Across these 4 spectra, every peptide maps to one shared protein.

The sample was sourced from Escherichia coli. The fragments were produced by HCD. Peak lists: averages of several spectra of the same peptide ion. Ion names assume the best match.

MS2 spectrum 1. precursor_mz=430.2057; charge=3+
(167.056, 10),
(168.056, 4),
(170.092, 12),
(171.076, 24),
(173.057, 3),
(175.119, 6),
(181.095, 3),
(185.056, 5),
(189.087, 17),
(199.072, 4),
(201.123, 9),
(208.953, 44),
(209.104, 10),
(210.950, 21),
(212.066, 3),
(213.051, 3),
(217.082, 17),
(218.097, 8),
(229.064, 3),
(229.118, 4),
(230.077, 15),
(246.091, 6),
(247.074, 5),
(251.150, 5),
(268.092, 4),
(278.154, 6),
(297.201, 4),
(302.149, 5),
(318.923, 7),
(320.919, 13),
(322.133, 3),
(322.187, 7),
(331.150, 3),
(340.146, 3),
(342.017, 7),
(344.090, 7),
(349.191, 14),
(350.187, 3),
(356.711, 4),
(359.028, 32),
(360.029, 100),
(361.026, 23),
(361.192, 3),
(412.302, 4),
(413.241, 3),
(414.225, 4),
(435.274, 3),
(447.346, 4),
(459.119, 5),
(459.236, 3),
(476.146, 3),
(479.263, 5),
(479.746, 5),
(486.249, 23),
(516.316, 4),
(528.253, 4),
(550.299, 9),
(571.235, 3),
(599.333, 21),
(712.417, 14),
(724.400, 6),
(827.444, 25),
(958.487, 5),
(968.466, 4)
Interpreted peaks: 278.154 -> y2 +MK, 349.191 -> y3 +A, 486.249 -> y4 +H, 599.333 -> y5 +L, 712.417 -> y6 +I, 356.711 -> y6²⁺, 827.444 -> y7 +D, 414.225 -> y7²⁺, 958.487 -> y8 +M, 479.746 -> y8²⁺, 217.082 -> b2 +TD, 528.253 -> y9-NH3²⁺, 199.072 -> b2-H2O, 189.087 -> a2, 322.187 -> LHA internal, 340.146 -> HAM internal, 435.274 -> ILHA internal, 476.146 -> DNMD internal, 479.263 -> DILH internal
Candidate peptides: {"TDNMDILHAMK": "99%"}

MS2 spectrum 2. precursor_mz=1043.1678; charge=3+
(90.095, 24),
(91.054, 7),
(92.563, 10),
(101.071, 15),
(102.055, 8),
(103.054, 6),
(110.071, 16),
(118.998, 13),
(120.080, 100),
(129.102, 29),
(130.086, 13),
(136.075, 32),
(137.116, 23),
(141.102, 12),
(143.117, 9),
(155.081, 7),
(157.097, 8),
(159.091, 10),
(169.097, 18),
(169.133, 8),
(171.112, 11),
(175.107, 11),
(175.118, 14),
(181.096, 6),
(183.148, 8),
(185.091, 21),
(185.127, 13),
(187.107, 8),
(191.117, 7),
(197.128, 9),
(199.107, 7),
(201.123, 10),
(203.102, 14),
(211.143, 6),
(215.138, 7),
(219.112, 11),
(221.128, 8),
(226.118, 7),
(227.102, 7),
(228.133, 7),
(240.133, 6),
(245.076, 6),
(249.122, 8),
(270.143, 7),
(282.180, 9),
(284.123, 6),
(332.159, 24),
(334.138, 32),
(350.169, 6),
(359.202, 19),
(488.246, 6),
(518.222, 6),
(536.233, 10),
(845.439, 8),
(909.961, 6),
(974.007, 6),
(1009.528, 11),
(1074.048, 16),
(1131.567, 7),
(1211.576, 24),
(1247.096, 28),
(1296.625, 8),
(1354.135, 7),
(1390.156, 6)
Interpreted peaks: 175.118 -> y1 +R, 359.202 -> y3 +PS, 488.246 -> y4 +E, 845.439 -> y14²⁺, 909.961 -> y15²⁺ +E, 974.007 -> y16²⁺ +K, 1009.528 -> y17²⁺ +A, 1074.048 -> y18²⁺ +E, 1131.567 -> y19²⁺ +D, 1211.576 -> y21²⁺ +GC, 1247.096 -> y22²⁺ +A, 1296.625 -> y23²⁺ +V, 1354.135 -> y24²⁺ +D, 203.102 -> b2 +TT, 350.169 -> b3 +F, 536.233 -> b5 +AD, 185.091 -> b2-H2O, 332.159 -> b3-H2O, 518.222 -> b5-H2O, 175.107 -> a2, 143.117 -> VA-CO internal, 171.112 -> VA internal, 191.117 -> FA-CO internal, 199.107 -> EP-CO internal, 219.112 -> FA internal, 221.128 -> TF-CO internal, 227.102 -> EP internal, 228.133 -> VAG internal, 245.076 -> DE internal, 249.122 -> TF internal, 334.138 -> FAD internal, 102.055 -> immonium E, 120.080 -> immonium F, 136.075 -> immonium Y
Candidate peptides: {"TTFADVAGCDEAKEEVAELVEYLREPSR": "99%"}

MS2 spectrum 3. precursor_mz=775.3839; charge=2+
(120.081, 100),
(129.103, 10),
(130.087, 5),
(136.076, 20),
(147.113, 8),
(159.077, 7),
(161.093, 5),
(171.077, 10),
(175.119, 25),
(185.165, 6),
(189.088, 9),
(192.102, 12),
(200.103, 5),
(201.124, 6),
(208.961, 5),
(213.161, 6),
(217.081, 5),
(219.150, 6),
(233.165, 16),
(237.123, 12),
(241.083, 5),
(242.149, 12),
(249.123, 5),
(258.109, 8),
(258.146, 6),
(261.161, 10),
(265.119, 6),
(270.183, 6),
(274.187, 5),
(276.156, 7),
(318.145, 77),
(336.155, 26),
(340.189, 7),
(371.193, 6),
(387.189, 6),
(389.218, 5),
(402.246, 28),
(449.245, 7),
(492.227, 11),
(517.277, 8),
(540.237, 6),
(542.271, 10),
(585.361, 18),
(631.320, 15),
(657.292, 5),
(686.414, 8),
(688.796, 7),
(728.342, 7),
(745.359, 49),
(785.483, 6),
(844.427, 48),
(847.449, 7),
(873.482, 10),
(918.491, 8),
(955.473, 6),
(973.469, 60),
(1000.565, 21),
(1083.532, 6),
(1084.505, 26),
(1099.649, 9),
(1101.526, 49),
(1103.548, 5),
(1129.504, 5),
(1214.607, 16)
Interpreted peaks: 175.119 -> y1 +R, 274.187 -> y2 +V, 402.246 -> y3 +Q, 517.277 -> y4 +D, 631.320 -> y5 +N, 745.359 -> y6 +N, 844.427 -> y7 +V, 973.469 -> y8 +E, 1101.526 -> y9 +Q, 1214.607 -> y10 +L, 189.088 -> b2 +ST, 336.155 -> b3 +F, 449.245 -> b4 +L, 1084.505 -> y9-NH3, 171.077 -> b2-H2O, 318.145 -> b3-H2O, 161.093 -> a2, 233.165 -> FL-CO internal, 242.149 -> LQ internal, 249.123 -> TF internal, 258.109 -> QE internal, 261.161 -> FL internal, 371.193 -> LQE internal, 389.218 -> FLQ internal, 120.081 -> immonium F
Candidate peptides: {"STFLQEVNNDQVR": "99%"}

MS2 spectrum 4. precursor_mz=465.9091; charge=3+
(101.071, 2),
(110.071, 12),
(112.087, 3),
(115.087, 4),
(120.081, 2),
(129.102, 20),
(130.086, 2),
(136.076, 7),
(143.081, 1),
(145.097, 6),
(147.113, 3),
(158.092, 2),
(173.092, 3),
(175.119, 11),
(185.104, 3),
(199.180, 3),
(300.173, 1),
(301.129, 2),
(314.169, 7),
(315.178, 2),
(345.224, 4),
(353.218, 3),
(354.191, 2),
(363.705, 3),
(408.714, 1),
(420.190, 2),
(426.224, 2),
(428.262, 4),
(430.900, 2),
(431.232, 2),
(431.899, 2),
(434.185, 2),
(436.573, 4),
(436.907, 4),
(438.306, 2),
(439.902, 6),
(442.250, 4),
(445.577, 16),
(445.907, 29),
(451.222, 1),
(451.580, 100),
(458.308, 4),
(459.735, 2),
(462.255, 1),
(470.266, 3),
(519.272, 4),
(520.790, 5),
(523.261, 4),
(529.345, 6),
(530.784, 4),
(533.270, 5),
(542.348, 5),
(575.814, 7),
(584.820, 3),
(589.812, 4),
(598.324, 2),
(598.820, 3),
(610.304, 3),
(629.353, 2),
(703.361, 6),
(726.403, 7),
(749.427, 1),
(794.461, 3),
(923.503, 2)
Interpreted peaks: 175.119 -> y1 +R, 345.224 -> y3 +IG, 458.308 -> y4 +I, 529.345 -> y5 +A, 794.461 -> y8 +AGH, 923.503 -> y9 +E, 462.255 -> y9²⁺, 530.784 -> y10²⁺ +H, 354.191 -> y10³⁺, 173.092 -> b2 +TA, 434.185 -> b8²⁺, 158.092 -> y1-NH3, 145.097 -> a2, 110.071 -> immonium H, 112.087 -> immonium R-NH3, 136.076 -> immonium Y
Candidate peptides: {"TAYHEAGHAIIGR": "99%"}

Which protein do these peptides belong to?
ATP-dependent zinc metalloprotease FtsH (ftsH, P0AAI3).

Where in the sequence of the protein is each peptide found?
STFLQEVNNDQVR (35-47), TTFADVAGCDEAKEEVAELVEYLREPSR (149-176), TAYHEAGHAIIGR (411-423), TDNMDILHAMK (565-575).

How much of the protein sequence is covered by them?
Of the 644 residues in the protein, the peptides cover 65, or 10%.